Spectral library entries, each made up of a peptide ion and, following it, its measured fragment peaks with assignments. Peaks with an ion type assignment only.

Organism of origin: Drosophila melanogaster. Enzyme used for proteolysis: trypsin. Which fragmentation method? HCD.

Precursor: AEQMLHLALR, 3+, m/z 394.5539
102.056=5255 (imm E)
110.072=7508 (imm H)
173.093=7562 (a2)
175.120=6179 (y1)
201.088=2898 (b2)
288.204=1736 (y2)
305.196=2152 (y5^2+)
359.241=5920 (y3)
472.327=10000 (y4)
482.777=1742 (y8-NH3^2+)
609.387=7790 (y5)
722.471=5290 (y6)
853.509=2032 (y7)
Match confidence: 0.99